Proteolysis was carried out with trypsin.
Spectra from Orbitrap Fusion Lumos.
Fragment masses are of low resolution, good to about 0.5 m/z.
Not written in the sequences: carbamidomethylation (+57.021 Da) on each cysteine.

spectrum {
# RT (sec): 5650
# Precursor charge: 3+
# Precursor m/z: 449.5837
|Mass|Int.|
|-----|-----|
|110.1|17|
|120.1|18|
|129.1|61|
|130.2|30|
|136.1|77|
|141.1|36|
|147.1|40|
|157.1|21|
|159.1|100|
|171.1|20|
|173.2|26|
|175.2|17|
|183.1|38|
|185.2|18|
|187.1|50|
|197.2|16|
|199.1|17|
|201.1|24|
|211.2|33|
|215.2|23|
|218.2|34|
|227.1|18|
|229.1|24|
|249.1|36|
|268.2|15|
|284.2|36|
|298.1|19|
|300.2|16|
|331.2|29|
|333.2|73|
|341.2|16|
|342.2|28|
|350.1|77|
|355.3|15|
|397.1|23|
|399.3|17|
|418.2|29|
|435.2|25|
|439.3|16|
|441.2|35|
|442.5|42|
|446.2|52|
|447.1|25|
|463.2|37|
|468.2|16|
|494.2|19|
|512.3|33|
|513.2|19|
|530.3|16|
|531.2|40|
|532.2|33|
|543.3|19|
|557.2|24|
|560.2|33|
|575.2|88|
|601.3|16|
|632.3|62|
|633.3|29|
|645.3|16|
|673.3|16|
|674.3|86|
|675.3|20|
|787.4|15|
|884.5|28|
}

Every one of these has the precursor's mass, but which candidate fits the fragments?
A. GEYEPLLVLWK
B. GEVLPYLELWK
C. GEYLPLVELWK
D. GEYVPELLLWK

C. For the b and y ions, the match counts are 7 for A, 8 for B, 14 for C and 7 for D.

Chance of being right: 99%
Fragment matches: y1-H2O at 129.1 | imm Y at 136.1 | y1 at 147.1 | imm W at 159.1 | b2 at 187.1 | y2 at 333.2 | b3 at 350.1 | a4 at 435.2 | y7²⁺ or b8-H2O²⁺ at 442.5 | y3 at 446.2 | b4 at 463.2 | y4-H2O at 557.2 | b5 at 560.2 | y4 at 575.2 | b10²⁺ at 601.3 | y10²⁺ at 645.3 | b6 at 673.3 | y5 at 674.3 | y5 M+1 at 675.3 | y6 at 787.4 | y7 at 884.5